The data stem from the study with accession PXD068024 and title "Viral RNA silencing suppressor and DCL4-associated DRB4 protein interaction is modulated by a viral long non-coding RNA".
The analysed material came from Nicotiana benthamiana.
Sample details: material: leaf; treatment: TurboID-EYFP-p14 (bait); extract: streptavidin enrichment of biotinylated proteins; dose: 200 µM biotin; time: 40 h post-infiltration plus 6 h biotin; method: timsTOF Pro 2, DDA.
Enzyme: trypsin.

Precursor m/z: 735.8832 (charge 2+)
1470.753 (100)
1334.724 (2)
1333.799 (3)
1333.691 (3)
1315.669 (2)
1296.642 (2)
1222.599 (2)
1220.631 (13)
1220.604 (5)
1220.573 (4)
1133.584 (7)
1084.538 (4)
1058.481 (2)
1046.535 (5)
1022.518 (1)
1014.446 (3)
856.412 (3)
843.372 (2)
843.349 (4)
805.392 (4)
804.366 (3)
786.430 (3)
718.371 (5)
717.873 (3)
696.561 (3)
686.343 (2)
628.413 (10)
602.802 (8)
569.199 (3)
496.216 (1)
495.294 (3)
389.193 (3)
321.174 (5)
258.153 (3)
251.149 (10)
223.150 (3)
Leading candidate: HLSSSSEDVLQLR, high
Modified residues: none
Monoisotopic mass: 1469.7474 Da
Precursor mass error: +3.0 ppm
Cleavages seen: 6 of 12
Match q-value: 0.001
Precursor neutral mass: 1469.752 Da
Fragment annotation: 251.15 b2 | 628.41 y5 | 843.35 b8 | 1046.54 y9 | 1133.58 y10 | 1220.60 y11 | 1296.64 b12 | 1315.67 y12-H2O | 1333.69 y12 | 1470.75 precursor